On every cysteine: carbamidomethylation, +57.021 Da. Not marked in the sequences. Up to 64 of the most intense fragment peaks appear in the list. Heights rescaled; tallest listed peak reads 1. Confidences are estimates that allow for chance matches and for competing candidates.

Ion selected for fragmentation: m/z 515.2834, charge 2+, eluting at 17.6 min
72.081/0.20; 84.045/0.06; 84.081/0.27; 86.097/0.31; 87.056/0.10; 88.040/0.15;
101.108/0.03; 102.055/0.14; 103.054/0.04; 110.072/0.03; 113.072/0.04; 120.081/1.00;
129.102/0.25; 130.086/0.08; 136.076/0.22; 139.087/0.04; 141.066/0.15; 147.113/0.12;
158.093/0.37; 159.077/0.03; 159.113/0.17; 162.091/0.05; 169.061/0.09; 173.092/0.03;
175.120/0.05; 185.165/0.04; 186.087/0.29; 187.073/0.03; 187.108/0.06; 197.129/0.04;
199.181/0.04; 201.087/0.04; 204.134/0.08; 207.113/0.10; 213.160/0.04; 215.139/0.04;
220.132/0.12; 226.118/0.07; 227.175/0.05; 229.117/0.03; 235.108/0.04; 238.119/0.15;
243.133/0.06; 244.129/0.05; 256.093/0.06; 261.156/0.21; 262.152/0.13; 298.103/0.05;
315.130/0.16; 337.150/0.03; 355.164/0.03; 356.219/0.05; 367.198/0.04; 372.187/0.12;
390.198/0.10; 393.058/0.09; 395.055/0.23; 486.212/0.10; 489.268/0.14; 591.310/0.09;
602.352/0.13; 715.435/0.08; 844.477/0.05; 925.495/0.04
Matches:
  NAEILVENK - near certain
PTMs: none
Theoretical neutral mass: 1028.5502 Da
Bond coverage: 7 of 8
Source protein: CCT-beta (PF3D7_0306800, O97247)
Position in protein: 114-122
Measured neutral mass: 1028.552 Da
Annotated peaks: 72.08 (imm. V), 84.05 (imm. E-H2O), 84.08 (imm. K-NH3), 86.10 (imm. L/I), 87.06 (a1), 101.11 (imm. K), 102.06 (imm. E), 129.10 (y1-H2O), 130.09 (y1-NH3), 147.11 (y1), 158.09 (a2), 169.06 (b2-NH3), 186.09 (b2), 244.13 (y2-NH3), 261.16 (y2), 298.10 (b3-NH3), 315.13 (b3), 356.22 (internal EIL), 372.19 (y3-H2O), 390.20 (y3), 489.27 (y4), 602.35 (y5), 715.44 (y6), 844.48 (y7)

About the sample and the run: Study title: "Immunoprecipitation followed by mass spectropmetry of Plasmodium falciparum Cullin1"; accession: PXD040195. Source organism: Plasmodium falciparum 3D7. The sample: material: parasite lysate (asexual erythrocytic stages); genotype: GFP-expressing control; treatment: GFP-Trap immunoprecipitation; time: asynchronous culture; medium: RPMI 1640-albumax with human erythrocytes; extract: GFP-Trap eluate, in-gel tryptic digest. Proteins were proteolysed with trypsin. MS/MS on Q Exactive HF, fragmentation by HCD.